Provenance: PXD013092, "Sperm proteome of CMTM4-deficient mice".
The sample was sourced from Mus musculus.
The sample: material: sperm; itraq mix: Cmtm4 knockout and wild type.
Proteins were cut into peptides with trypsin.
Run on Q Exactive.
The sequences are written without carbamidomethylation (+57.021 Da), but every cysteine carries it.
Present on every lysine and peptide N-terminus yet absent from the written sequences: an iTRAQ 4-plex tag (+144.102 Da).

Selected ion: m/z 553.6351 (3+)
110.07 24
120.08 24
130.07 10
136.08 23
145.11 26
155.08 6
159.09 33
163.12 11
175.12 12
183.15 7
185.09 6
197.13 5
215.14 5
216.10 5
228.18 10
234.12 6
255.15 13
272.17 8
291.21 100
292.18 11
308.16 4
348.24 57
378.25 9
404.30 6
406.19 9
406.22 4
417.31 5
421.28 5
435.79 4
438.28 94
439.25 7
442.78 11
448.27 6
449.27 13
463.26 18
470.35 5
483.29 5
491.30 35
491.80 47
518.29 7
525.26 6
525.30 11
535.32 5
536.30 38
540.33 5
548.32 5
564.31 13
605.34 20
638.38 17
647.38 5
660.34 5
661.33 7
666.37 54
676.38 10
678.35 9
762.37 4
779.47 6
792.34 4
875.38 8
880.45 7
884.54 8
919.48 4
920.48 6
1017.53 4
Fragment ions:
| m/z | ion |
|---|---|
| 120.08 | imm F |
| 145.11 | cleaved tag |
| 291.21 | y1 |
| 292.18 | b1 |
| 348.24 | y2 |
| 439.25 | b2 |
| 463.26 | y3 |
| 525.30 | a3 |
| 564.31 | y4 |
| 638.38 | a4 |
| 660.34 | y5-H2O |
| 661.33 | y5-NH3 |
| 666.37 | b4 |
| 678.35 | y5 |
| 762.37 | y6-NH3 |
| 880.45 | y7 |
Candidate peptides:
* FFNILTTNTDGK (0.99)
Modifications: only the fixed ones
Precursor error: -5.1 ppm
Explained intensity: 39%
Neutral mass: 1657.883 Da
Stretches of unproven order: N3-I4